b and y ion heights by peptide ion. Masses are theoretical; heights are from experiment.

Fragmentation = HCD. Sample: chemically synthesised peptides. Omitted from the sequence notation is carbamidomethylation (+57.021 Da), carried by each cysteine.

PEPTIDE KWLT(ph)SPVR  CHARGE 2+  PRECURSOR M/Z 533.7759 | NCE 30
175.119: I = 31 y1;
315.182: I = 25 b2;
371.240: I = 36 y3;
428.266: I = 30 b3;
458.272: I = 100 y4;
609.280: I = 3 b4;
639.286: I = 11 y5;
696.312: I = 5 b5;
752.370: I = 22 y6;
892.433: I = 5 b7;
938.450: I = 52 y7

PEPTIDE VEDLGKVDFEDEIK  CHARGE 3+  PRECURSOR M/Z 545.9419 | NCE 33
147.113: I = 53 y1;
229.118: I = 100 b2;
260.197: I = 56 y2;
344.145: I = 30 b3;
389.239: I = 14 y3;
504.266: I = 16 y4;
561.787: I = 16 y9++;
590.298: I = 40 y10++;
633.309: I = 9 y5;
642.346: I = 7 b6;
646.840: I = 30 y11++;
704.354: I = 60 y12++;
768.875: I = 40 y13++;
780.377: I = 19 y6;
895.404: I = 37 y7;
994.473: I = 42 y8;
1122.568: I = 5 y9;
1179.589: I = 12 y10

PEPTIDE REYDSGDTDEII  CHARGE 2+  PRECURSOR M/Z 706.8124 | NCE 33
132.102: I = 6 y1;
245.186: I = 9 y2;
412.164: I = 4 b7++;
449.214: I = 4 b3;
564.241: I = 19 b4;
651.273: I = 8 b5;
708.295: I = 8 b6;
823.322: I = 35 b7;
924.369: I = 9 b8;
1039.396: I = 70 b9;
1168.439: I = 100 b10;
1281.523: I = 5 b11

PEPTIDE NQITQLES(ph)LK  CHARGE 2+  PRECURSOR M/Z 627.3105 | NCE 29
147.113: I = 18 y1;
243.109: I = 100 b2;
260.197: I = 9 y2;
356.193: I = 28 b3;
427.195: I = 8 y3;
457.241: I = 4 b4;
556.238: I = 8 y4;
669.322: I = 25 y5;
898.428: I = 70 y7;
1011.512: I = 52 y8

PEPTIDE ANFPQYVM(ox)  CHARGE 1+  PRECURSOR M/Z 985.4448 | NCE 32
166.053: I = 44 y1;
186.087: I = 31 b2;
265.122: I = 19 y2;
333.156: I = 21 b3;
428.185: I = 35 y3;
430.208: I = 8 b4;
556.244: I = 6 y4;
558.267: I = 8 b5;
653.296: I = 100 y5;
721.330: I = 20 b6;
800.365: I = 16 y6;
820.399: I = 12 b7

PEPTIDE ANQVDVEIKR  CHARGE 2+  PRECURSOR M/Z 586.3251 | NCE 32
175.119: I = 18 y1;
186.087: I = 19 b2;
303.214: I = 7 y2;
314.146: I = 27 b3;
322.708: I = 2 y5++;
380.222: I = 3 y6++;
413.214: I = 4 b4;
416.298: I = 11 y3;
429.756: I = 2 y7++;
493.785: I = 6 y8++;
528.241: I = 2 b5;
545.341: I = 19 y4;
550.807: I = 7 y9++;
644.409: I = 29 y5;
759.436: I = 100 y6;
858.504: I = 61 y7;
986.563: I = 20 y8

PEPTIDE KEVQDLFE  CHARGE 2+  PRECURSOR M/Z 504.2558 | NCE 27
148.060: I = 100 y1;
243.140: I = 1 b4++;
258.145: I = 3 b2;
295.129: I = 61 y2;
300.653: I = 2 b5++;
357.213: I = 9 b3;
485.272: I = 5 b4;
600.299: I = 27 b5;
713.383: I = 51 b6;
860.451: I = 8 b7

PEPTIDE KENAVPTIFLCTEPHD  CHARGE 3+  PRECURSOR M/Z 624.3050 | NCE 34
134.045: I = 3 y1;
258.145: I = 2 b2;
271.104: I = 30 y2;
320.177: I = 2 b6++;
368.156: I = 100 y3;
370.701: I = 2 b7++;
372.188: I = 2 b3;
379.642: I = 6 y6++;
436.184: I = 3 y7++;
443.225: I = 6 b4;
497.199: I = 6 y4;
542.293: I = 40 b5;
598.247: I = 16 y5;
740.394: I = 26 b7;
758.277: I = 38 y6;
853.478: I = 32 b8;
871.361: I = 19 y7;
1000.546: I = 11 b9;
1018.430: I = 11 y8;
1131.514: I = 2 y9

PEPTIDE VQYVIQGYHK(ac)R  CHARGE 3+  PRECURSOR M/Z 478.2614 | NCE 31
175.119: I = 13 y1;
228.134: I = 41 b2;
241.645: I = 6 y3++;
323.177: I = 1 y4++;
345.224: I = 13 y2;
351.688: I = 11 y5++;
391.198: I = 10 b3;
415.717: I = 19 y6++;
472.259: I = 52 y7++;
482.283: I = 28 y3;
521.793: I = 18 y8++;
603.325: I = 26 y9++;
645.347: I = 16 y4;
667.354: I = 1 y10++;
702.368: I = 100 y5;
830.427: I = 58 y6;
943.511: I = 51 y7;
1042.579: I = 6 y8

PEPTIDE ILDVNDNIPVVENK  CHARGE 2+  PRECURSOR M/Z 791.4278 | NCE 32
147.113: I = 8 y1;
227.175: I = 19 b2;
261.156: I = 19 y2;
342.202: I = 45 b3;
390.198: I = 17 y3;
441.271: I = 2 b4;
489.267: I = 25 y4;
588.335: I = 3 y5;
670.341: I = 2 b6;
685.388: I = 100 y6;
784.384: I = 5 b7;
798.472: I = 6 y7;
897.468: I = 4 b8;
912.515: I = 7 y8;
1027.542: I = 8 y9;
1141.585: I = 15 y10;
1355.680: I = 10 y12;
1468.764: I = 1 y13

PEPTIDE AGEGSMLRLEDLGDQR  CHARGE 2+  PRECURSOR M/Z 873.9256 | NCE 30
175.119: I = 5 y1;
303.178: I = 100 y2;
588.310: I = 44 y5;
703.337: I = 5 y6;
745.375: I = 18 y13++;
802.388: I = 3 b8;
945.464: I = 3 y8;
1044.514: I = 5 b10;
1159.541: I = 46 b11;
1272.625: I = 3 b12;
1444.674: I = 67 b14

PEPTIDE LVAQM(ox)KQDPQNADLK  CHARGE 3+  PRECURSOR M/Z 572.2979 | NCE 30
147.113: I = 14 y1;
213.160: I = 65 b2;
284.197: I = 9 b3;
412.255: I = 5 b4;
559.291: I = 5 b5;
560.304: I = 2 y5;
578.801: I = 4 y10++;
652.319: I = 35 y11++;
716.348: I = 8 y12++;
751.867: I = 100 y13++;
801.401: I = 18 y14++;
1156.596: I = 6 y10;
1303.631: I = 4 y11

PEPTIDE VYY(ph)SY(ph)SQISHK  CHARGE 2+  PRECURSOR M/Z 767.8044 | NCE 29
147.113: I = 6 y1;
263.139: I = 35 b2;
284.172: I = 14 y2;
371.204: I = 35 y3;
484.288: I = 6 y4;
506.169: I = 56 b3;
593.201: I = 13 b4;
636.739: I = 73 y9++;
699.378: I = 23 y6;
718.270: I = 100 y10++;
942.408: I = 14 y7;
1029.440: I = 76 y8;
1272.470: I = 72 y9

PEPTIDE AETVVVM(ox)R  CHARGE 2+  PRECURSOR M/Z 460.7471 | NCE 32
175.119: I = 43 y1;
201.087: I = 60 b2;
260.649: I = 3 y4++;
302.135: I = 20 b3;
310.183: I = 5 y5++;
322.154: I = 10 y2;
421.223: I = 41 y3;
425.229: I = 2 y7++;
520.291: I = 100 y4;
619.360: I = 29 y5;
720.407: I = 46 y6